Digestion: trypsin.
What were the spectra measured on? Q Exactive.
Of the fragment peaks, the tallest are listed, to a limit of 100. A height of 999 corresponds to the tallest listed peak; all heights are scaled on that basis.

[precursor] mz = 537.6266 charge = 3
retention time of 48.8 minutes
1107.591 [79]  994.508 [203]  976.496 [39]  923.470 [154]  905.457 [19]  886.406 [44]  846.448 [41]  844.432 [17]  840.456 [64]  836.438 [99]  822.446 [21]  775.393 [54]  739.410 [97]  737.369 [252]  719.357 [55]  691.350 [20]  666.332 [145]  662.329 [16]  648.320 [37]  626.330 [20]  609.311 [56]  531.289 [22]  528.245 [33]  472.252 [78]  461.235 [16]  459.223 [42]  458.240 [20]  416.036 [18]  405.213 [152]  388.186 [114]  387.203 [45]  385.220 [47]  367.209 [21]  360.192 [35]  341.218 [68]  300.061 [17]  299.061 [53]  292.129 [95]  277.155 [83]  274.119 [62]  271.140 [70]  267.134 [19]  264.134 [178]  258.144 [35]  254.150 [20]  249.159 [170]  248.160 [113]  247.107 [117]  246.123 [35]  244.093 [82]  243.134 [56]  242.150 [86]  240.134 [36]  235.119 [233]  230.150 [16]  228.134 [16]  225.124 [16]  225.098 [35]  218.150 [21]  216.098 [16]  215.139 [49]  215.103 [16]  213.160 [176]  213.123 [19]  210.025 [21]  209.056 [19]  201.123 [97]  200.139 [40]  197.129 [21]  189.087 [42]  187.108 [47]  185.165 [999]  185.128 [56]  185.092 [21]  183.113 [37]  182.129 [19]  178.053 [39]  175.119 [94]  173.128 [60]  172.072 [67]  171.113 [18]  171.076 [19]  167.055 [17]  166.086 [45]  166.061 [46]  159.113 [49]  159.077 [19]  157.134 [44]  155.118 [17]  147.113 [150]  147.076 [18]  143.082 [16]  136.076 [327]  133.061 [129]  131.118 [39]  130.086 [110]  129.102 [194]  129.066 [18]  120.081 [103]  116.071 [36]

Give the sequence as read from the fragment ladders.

Since the precursor at m/z 537.6266 has charge 3+, its neutral mass is 1609.858 Da.

y-ion series, C-terminus onward, starting at 19.018 (water plus a proton):
y1 147.113: +128.095 = K
y2 248.160: +101.047 = T
y3 385.220: +137.060 = H
y4 472.252: +87.032 = S
y5 609.311: +137.059 = H
y6 666.332: +57.021 = G
y7 737.369: +71.037 = A
y8 836.438: +99.069 = V
y9 923.470: +87.032 = S
y10 994.508: +71.038 = A
y11 1107.591: +113.083 = L/I
MH+ - last y ion: 503.27 = a stretch of undetermined residues

Here is the b series, read from the N-terminus and starting from a proton (1.007):
b2 213.160: +212.153 = a gap that fits L/I + V (order open)
b3 341.218: +128.058 = Q

Given the precursor mass, the b ion at 341.218 and the y ion at 1107.591 break bonds that are 163.06 apart: Y

Putting the steps together: (212.153 Da)QYLASVAGHSHTK. This is not a full sequence. Mass does not tell L from I, so L stands for either.

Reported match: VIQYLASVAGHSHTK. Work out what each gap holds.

VI weighs 212.152, for the gap of 212.153.
Its calculated mass is 1609.858 Da, and the precursor gives 1609.858.

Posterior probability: 0.99
Fragment assignments: y2-NH3++ 116.071 | int AG 129.066 | y1-H2O+ 129.102 | y1-NH3+ 130.086 | imm Y 136.076 | y1+ 147.113 | int LA-CO 157.134 | int AS 159.077 | int SV-CO 159.113 | int VA 171.113 | int LA 185.128 | a2+ 185.165 | int SV 187.108 | b2+ 213.160 | int HS 225.098 | int VAG 228.134 | y2-H2O+ 230.150 | int ASV-H2O 240.134 | int IQ 242.150 | y2+ 248.160 | int YL-CO 249.159 | int ASV 258.144 | int QY-CO 264.134 | int YL 277.155 | int QY 292.129 | b3+ 341.218 | y3-H2O+ 367.209 | y3+ 385.220 | int IQY 405.213 | y4+ 472.252 | y5+ 609.311 | y6-H2O+ 648.320 | y6+ 666.332 | y13-NH3++ 691.350 | y7-H2O+ 719.357 | y7+ 737.369 | y8+ 836.438 | y9-H2O+ 905.457 | y9+ 923.470 | y10-H2O+ 976.496 | y10+ 994.508 | y11+ 1107.591